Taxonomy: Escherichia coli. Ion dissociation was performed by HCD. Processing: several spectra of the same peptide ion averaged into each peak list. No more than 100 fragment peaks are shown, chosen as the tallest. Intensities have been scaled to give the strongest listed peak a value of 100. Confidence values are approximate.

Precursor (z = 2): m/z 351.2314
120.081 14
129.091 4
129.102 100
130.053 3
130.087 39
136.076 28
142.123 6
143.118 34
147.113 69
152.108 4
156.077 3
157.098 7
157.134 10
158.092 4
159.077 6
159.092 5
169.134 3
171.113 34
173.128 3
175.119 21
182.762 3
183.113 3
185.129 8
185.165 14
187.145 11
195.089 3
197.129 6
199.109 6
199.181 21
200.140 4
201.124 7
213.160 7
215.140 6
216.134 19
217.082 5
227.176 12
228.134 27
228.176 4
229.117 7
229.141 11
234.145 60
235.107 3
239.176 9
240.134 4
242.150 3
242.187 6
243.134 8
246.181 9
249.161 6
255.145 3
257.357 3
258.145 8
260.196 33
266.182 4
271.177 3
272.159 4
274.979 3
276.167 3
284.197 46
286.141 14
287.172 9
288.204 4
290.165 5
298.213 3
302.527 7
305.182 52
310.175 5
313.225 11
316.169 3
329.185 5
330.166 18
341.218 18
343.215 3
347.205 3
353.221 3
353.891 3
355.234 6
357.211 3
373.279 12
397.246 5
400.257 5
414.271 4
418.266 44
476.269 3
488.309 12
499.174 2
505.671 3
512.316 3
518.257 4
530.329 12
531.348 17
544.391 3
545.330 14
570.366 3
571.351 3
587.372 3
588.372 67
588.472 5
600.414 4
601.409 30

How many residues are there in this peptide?
Its length is 7 residues.

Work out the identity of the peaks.
y1-H2O (129.102), y1-NH3 (130.087), a2 (143.118), y1 (147.113), int LA-CO (157.134), int AS (159.077), b2 (171.113), int LA (185.129), int IL-CO (199.181), y4-NH3++ (201.124), y2-H2O (216.134), int IL (227.176), int IL M+1 (228.176), y2 (234.145), int LAS (272.159), b3 (284.197), y3-H2O (287.172), int ILA (298.213), y3 (305.182), int GILA (355.234), y4-H2O (400.257), y4 (418.266), y5 (531.348), y6-H2O (570.366), y6-NH3 (571.351), y6 (588.372)

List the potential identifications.
* LGILASK, probability 99%

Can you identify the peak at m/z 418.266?
What appears at m/z 418.266 is y4, namely the last 4 residues (LASK), charge 1+.

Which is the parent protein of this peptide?
Septum site-determining protein MinD (minD, P0AEZ3), residues 157 to 163.